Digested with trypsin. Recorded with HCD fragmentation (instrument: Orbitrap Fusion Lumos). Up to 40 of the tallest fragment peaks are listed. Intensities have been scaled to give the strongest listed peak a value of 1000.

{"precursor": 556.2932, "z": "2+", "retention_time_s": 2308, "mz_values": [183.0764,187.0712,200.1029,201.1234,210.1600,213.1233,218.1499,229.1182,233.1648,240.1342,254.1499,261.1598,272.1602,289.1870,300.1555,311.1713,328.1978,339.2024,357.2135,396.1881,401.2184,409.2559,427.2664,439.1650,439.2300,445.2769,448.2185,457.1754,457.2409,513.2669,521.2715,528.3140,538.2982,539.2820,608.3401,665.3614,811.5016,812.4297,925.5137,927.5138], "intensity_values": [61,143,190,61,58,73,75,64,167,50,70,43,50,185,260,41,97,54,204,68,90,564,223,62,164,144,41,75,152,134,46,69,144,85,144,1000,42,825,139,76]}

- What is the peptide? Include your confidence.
  ADLFGYGVAAK (prob. 0.99)

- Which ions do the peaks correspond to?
  * 187.0712 = b2+
* 201.1234 = y2-NH3+
* 218.1499 = y2+
* 229.1182 = int. DL
* 233.1648 = int. LF-CO
* 261.1598 = int. LF
* 272.1602 = a3+
* 289.1870 = y3+
* 300.1555 = b3+
* 445.2769 = y5+
* 608.3401 = y6+
* 665.3614 = y7+
* 812.4297 = y8+
* 925.5137 = y9+